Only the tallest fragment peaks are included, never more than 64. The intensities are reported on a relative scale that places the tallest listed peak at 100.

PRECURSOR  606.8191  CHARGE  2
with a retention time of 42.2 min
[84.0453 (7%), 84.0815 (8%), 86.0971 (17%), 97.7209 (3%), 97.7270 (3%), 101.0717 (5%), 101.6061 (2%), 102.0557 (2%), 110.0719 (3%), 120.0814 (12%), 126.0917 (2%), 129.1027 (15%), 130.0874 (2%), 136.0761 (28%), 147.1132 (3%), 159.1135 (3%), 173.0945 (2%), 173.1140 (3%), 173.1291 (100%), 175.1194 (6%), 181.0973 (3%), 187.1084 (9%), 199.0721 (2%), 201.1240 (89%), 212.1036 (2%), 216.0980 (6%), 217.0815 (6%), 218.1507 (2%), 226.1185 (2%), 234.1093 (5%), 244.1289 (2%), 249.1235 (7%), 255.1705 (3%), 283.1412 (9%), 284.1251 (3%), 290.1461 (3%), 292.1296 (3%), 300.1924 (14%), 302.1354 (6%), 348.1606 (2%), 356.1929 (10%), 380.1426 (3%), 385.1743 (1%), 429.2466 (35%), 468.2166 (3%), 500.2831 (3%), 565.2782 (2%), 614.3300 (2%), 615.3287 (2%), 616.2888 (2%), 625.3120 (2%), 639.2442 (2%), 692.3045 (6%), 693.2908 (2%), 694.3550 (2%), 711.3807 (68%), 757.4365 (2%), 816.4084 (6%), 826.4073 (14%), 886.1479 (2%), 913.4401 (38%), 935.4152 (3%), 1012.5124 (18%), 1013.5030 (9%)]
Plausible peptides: {"SLVSDPNAPNAK": 0.99}
Precursor error: +7.4 ppm
Share of listed intensity explained: 74%
Bonds covered: 9 of 11
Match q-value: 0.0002
From protein: Talin (NEMVEDRAFT_v1g159935, A7RL15)
Protein positions: 1337-1348
Interpreted peaks: {"147.11": "y1", "218.15": "y2", "429.25": "y4", "500.28": "y5", "614.33": "y6", "711.38": "y7", "356.19": "y7++", "826.41": "y8", "913.44": "y9", "1012.51": "y10", "201.12": "b2", "300.19": "b3", "129.10": "y1-H2O", "130.09": "y1-NH3", "694.36": "y7-NH3", "173.13": "a2", "159.11": "internal-VS-CO", "187.11": "internal-VS", "212.10": "internal-PN", "283.14": "internal-PNA", "284.13": "internal-VSD-H2O", "302.14": "internal-VSD", "565.28": "internal-PNAPNA", "84.08": "imm K-NH3", "86.10": "imm L/I"}

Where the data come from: Origin (species): Nematostella vectensis. The sample: material: whole polyps (3 females pooled); strain: North Carolina population; treatment: control (20 °C, normal conditions). The sample was digested using trypsin. The instrument was Q Exactive, and the fragmentation method was HCD.